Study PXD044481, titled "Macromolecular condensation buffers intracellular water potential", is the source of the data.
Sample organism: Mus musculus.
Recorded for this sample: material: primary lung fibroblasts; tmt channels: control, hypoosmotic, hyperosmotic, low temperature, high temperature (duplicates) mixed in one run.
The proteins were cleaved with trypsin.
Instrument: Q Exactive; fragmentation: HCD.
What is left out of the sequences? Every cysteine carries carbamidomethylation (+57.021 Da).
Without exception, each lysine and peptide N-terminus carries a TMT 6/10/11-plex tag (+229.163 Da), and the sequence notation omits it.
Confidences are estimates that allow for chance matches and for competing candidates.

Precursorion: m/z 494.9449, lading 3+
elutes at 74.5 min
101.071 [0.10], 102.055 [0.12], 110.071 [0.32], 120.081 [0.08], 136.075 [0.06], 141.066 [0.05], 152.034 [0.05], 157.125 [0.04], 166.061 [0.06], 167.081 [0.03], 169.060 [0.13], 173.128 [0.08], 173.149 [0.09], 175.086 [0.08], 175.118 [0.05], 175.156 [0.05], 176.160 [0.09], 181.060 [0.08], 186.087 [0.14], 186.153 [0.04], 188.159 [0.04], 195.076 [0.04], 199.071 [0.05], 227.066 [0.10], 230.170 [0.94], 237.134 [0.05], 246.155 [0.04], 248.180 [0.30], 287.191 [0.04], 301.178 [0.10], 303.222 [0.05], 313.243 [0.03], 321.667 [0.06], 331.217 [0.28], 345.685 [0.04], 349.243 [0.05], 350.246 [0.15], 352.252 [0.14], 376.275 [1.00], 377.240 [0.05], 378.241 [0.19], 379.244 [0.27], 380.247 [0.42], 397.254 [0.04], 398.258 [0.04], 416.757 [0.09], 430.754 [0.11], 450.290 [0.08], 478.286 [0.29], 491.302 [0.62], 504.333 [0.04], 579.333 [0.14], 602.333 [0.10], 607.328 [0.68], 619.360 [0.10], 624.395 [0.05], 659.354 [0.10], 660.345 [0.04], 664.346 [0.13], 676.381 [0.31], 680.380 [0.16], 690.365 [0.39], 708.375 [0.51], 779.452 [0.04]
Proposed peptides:
#1 TFETVGQDK - near certain
PTMs: only the fixed ones
Formula: C60[13C]8H109N13[15N]2O21
Backbone bonds with an ion: 8 of 8
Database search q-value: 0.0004
Protein: Medium-chain acyl-CoA ligase ACSF2, mitochondrial (Acsf2, Q8VCW8)
Location: 479-487
Organism: Mus musculus
Precursor neutral mass: 1481.813 Da
Order not shown by the fragments: none
Peaks accounted for:
- imm Q, 101.071
- imm E, 102.055
- imm F, 120.081
- int. GQ, 186.087
- intact tag, 230.170
- y2++, 246.155
- y3-H2O++, 301.178
- a1+, 303.222
- b1+, 331.217
- y1+, 376.275
- a2+, 450.290
- b2+, 478.286
- y2+, 491.302
- a3+, 579.333
- y3-NH3+, 602.333
- b3+, 607.328
- y3+, 619.360
- y4-NH3+, 659.354
- y4+, 676.381
- a4+, 680.380
- b4-H2O+, 690.365
- b4+, 708.375